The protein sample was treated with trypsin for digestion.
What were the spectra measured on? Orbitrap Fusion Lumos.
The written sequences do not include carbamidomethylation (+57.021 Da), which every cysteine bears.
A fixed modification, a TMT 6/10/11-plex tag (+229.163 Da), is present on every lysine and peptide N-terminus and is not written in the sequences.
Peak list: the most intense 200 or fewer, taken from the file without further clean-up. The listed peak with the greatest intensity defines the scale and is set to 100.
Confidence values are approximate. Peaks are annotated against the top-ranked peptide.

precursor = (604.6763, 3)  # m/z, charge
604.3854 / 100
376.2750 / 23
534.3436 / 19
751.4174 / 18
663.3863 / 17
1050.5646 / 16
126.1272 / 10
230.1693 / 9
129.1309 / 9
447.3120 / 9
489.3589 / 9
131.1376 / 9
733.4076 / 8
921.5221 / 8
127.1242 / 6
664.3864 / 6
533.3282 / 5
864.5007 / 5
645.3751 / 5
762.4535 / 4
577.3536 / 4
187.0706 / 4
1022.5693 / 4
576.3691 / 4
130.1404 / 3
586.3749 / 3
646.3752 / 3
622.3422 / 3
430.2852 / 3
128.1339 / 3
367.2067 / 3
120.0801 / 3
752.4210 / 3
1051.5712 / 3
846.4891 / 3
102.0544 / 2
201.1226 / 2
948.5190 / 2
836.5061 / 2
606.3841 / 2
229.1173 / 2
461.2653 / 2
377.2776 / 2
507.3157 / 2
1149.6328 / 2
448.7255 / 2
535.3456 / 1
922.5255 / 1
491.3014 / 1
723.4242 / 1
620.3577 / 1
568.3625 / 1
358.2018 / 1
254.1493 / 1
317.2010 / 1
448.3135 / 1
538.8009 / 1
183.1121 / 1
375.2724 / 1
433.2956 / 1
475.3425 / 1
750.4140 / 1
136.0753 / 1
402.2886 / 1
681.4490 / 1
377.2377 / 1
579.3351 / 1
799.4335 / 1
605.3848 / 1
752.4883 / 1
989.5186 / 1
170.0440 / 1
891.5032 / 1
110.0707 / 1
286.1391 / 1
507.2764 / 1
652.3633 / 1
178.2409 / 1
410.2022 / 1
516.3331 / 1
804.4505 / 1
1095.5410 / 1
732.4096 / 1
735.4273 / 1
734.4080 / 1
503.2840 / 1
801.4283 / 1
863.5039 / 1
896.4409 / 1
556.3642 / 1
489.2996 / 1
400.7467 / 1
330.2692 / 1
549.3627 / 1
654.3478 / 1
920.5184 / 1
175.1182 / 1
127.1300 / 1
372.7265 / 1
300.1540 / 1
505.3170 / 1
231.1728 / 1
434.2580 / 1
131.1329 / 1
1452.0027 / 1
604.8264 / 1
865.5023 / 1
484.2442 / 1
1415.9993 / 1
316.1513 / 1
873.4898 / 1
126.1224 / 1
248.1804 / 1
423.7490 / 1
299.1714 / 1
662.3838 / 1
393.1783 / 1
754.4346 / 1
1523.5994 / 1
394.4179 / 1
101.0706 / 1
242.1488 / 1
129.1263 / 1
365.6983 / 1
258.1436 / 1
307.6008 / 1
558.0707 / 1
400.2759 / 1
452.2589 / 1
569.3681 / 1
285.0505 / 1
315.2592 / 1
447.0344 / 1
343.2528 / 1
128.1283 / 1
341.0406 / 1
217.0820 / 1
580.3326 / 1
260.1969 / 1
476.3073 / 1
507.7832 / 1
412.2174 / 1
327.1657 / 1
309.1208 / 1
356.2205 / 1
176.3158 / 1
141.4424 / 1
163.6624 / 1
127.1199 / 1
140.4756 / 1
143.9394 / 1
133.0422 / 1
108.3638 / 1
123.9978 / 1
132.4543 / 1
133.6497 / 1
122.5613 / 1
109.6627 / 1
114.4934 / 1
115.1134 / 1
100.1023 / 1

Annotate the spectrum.
376.2750 y1 +K, 447.3120 y2 +A, 534.3436 y3 +S, 663.3863 y4 +E, 762.4535 y5 +V, 891.5032 y6 +E, 948.5190 y7 +G, 317.2010 b1 +S, 430.2852 b2 +L, 577.3536 b3 +F, 751.4174 b5 +SS, 864.5007 b6 +I, 921.5221 b7 +G, 1050.5646 b8 +E, 1149.6328 b9 +V, 516.3331 y3-H2O, 645.3751 y4-H2O, 372.7265 y5-H2O++, 873.4898 y6-H2O, 733.4076 b5-H2O, 846.4891 b6-H2O, 402.2886 a2, 549.3627 a3, 723.4242 a5, 836.5061 a6, 1022.5693 a8, 183.1121 int. SI-H2O, 187.0706 int. GE, 201.1226 int. SI, 217.0820 int. ES, 229.1173 int. EV, 258.1436 int. SIG, 286.1391 int. GEV, 300.1540 int. IGE, 316.1513 int. VES, 102.0544 immonium E, 120.0801 immonium F, 230.1693 whole tag, 126.1224 reporter ion, 126.1272 reporter ion, 127.1199 reporter ion, 127.1242 reporter ion, 127.1300 reporter ion, 128.1283 reporter ion, 128.1339 reporter ion, 129.1263 reporter ion, 129.1309 reporter ion, 130.1404 reporter ion, 131.1329 reporter ion, 131.1376 reporter ion, 231.1728 whole tag isotope, 377.2776 y1 isotope, 448.3135 y2 isotope, 535.3456 y3 isotope, 646.3752 y4-H2O isotope, 664.3864 y4 isotope, 734.4080 b5-H2O isotope, 752.4210 b5 isotope, 865.5023 b6 isotope, 922.5255 b7 isotope, 1051.5712 b8 isotope

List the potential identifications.
SLFSSIGEVESAK
Estimated probability: 0.99

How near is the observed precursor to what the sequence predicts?
Computed m/z 604.6767, giving -0.6 ppm error.